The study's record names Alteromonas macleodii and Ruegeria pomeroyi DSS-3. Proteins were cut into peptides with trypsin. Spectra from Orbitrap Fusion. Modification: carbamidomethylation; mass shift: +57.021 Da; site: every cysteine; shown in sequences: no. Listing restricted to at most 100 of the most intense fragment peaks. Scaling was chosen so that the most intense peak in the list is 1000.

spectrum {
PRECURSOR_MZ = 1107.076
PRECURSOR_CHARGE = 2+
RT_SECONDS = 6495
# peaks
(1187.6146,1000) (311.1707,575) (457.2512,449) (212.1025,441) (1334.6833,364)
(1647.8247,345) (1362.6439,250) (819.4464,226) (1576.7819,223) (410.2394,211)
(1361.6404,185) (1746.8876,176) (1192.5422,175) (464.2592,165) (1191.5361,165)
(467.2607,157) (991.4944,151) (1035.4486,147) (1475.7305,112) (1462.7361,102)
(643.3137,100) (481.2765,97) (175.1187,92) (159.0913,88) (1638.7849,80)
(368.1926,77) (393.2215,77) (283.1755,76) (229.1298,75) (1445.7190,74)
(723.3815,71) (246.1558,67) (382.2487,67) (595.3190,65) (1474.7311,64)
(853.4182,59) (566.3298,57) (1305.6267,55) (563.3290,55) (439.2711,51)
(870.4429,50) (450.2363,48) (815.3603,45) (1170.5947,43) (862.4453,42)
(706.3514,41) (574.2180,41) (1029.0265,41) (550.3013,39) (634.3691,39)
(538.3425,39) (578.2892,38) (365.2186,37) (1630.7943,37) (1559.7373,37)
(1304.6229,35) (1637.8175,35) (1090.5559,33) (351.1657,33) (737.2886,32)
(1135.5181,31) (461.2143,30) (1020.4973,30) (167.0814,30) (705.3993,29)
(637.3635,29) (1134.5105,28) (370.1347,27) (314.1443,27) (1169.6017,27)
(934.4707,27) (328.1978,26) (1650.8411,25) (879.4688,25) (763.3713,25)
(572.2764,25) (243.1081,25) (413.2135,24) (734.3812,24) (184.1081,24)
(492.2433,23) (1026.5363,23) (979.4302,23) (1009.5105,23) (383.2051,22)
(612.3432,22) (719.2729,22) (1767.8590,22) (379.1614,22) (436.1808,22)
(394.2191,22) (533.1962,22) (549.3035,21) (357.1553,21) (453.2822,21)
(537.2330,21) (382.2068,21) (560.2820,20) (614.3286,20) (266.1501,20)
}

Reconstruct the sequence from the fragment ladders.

The 2+ precursor ion, m/z 1107.076, has neutral mass 2212.137 Da.

With water plus a proton (19.018) as the starting point, the y ladder from the C-terminus reads:
y1 175.1187: +156.1009 = R
y2 246.1558: +71.0371 = A
y3 393.2215: +147.0657 = F
y4 464.2592: +71.0377 = A
y5 563.3290: +99.0698 = V
y6 634.3691: +71.0401 = A
y7 705.3993: +71.0302 = A
y8 819.4464: +114.0471 = N
y9 934.4707: +115.0243 = D
y10 991.4944: +57.0237 = G
y11 1090.5559: +99.0615 = V
y12 1187.6146: +97.0587 = P
y13 1334.6833: +147.0687 = F
y14 1462.7361: +128.0528 = Q
y15 1576.7819: +114.0458 = N
y16 1647.8247: +71.0428 = A
y17 1746.8876: +99.0629 = V
What remains between the final y ion and the whole peptide (MH+)? 466.26 = an unread stretch

Reading the b ions from the N-terminus, with a proton (1.007) as the start:
b ion 368.1926: +367.1853 = an unread stretch
b ion 467.2607: +99.0681 = V
b ion 566.3298: +99.0691 = V
b ion 637.3635: +71.0337 = A
b ion 879.4688: +242.1053 = perhaps N + Q (order unknown)
b ion 1026.5363: +147.0675 = F

Putting the steps together: <367.1853>VVANQFPVGDNAAVAFAR. This is not a full sequence.

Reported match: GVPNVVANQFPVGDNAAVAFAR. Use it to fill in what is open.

367.1853: GVPN, 367.186 by calculation
Peptide mass: 2212.139 Da (calculated).

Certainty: 99%
Fragment assignments: 175.1187 y1, 184.1081 int(PN-CO), 212.1025 int(PN), 229.1298 y2-NH3, 243.1081 int(NQ), 246.1558 y2, 311.1707 int(VPN), 314.1443 int(ANQ), 351.1657 b4-NH3, 368.1926 b4, 393.2215 y3, 410.2394 int(VPNV), 413.2135 int(VANQ), 450.2363 b5-NH3, 461.2143 int(ANQF), 464.2592 y4, 467.2607 b5, 481.2765 int(PNVVA), 549.3035 b6-NH3, 563.3290 y5, 566.3298 b6, 595.3190 int(PNVVAN), 634.3691 y6, 637.3635 b7, 705.3993 y7, 734.3812 b8-NH3, 819.4464 y8, 862.4453 b9-NH3, 879.4688 b9, 934.4707 y9, 991.4944 y10, 1009.5105 b10-NH3, 1026.5363 b10, 1029.0265 y20²⁺, 1090.5559 y11, 1169.6017 y12-H2O, 1170.5947 y12-NH3, 1187.6146 y12, 1334.6833 y13, 1445.7190 y14-NH3, 1462.7361 y14, 1576.7819 y15, 1630.7943 y16-NH3, 1647.8247 y16, 1746.8876 y17